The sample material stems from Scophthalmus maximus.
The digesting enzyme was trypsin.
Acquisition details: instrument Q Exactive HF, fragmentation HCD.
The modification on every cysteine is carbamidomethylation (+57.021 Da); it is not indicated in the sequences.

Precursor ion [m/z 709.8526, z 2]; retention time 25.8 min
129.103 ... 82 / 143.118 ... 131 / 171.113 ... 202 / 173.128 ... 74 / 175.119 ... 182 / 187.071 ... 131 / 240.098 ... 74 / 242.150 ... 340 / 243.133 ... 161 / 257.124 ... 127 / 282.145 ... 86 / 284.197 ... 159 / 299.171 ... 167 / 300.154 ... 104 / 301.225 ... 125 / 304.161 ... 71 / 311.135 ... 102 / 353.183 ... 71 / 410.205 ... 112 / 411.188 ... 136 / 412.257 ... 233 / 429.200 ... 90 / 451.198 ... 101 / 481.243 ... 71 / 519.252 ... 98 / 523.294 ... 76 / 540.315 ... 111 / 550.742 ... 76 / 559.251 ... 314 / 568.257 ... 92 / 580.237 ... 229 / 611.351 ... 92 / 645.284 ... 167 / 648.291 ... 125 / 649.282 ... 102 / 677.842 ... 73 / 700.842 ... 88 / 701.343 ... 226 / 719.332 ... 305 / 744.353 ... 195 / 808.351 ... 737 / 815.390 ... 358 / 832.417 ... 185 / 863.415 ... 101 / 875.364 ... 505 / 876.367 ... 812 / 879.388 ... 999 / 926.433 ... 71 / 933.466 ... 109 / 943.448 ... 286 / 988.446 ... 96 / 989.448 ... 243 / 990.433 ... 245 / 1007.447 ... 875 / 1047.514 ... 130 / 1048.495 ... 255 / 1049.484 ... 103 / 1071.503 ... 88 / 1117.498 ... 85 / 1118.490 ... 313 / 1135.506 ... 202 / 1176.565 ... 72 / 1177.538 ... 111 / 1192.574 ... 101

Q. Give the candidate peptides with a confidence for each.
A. LGLQQAVEEM(+15.99)ER - 99%

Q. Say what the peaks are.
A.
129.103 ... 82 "unknown" / 143.118 ... 131 "a2" / 171.113 ... 202 "b2" / 173.128 ... 74 "unknown" / 175.119 ... 182 "y1" / 187.071 ... 131 "unknown" / 240.098 ... 74 "unknown" / 242.150 ... 340 "unknown" / 243.133 ... 161 "unknown" / 257.124 ... 127 "int QQ" / 282.145 ... 86 "int AVE-H2O" / 284.197 ... 159 "b3" / 299.171 ... 167 "int GLQ" / 300.154 ... 104 "int AVE" / 301.225 ... 125 "unknown" / 304.161 ... 71 "y2" / 311.135 ... 102 "unknown" / 353.183 ... 71 "unknown" / 410.205 ... 112 "unknown" / 411.188 ... 136 "unknown" / 412.257 ... 233 "b4" / 429.200 ... 90 "int AVEE" / 451.198 ... 101 "y3" / 481.243 ... 71 "unknown" / 519.252 ... 98 "unknown" / 523.294 ... 76 "unknown" / 540.315 ... 111 "b5" / 550.742 ... 76 "unknown" / 559.251 ... 314 "y9-H2O(2+)" / 568.257 ... 92 "y9(2+)" / 580.237 ... 229 "y4" / 611.351 ... 92 "b6" / 645.284 ... 167 "y5-CH4SO" / 648.291 ... 125 "unknown" / 649.282 ... 102 "unknown" / 677.842 ... 73 "unknown" / 700.842 ... 88 "precursor-H2O(2+)" / 701.343 ... 226 "precursor-NH3(2+)" / 719.332 ... 305 "unknown" / 744.353 ... 195 "y6-CH4SO" / 808.351 ... 737 "y6" / 815.390 ... 358 "y7-CH4SO" / 832.417 ... 185 "unknown" / 863.415 ... 101 "unknown" / 875.364 ... 505 "unknown" / 876.367 ... 812 "unknown" / 879.388 ... 999 "y7" / 926.433 ... 71 "unknown" / 933.466 ... 109 "unknown" / 943.448 ... 286 "y8-CH4SO" / 988.446 ... 96 "unknown" / 989.448 ... 243 "unknown" / 990.433 ... 245 "unknown" / 1007.447 ... 875 "y8" / 1047.514 ... 130 "unknown" / 1048.495 ... 255 "unknown" / 1049.484 ... 103 "unknown" / 1071.503 ... 88 "y9-CH4SO" / 1117.498 ... 85 "y9-H2O" / 1118.490 ... 313 "unknown" / 1135.506 ... 202 "y9" / 1176.565 ... 72 "unknown" / 1177.538 ... 111 "unknown" / 1192.574 ... 101 "unknown"
Looks chimeric with: GALENTLAETENR (2+, m/z 709.35): b3 at 242.150, y4 at 519.252, y5 at 648.291, y6 at 719.332, y7 at 832.417, y8 at 933.466, y9 at 1047.514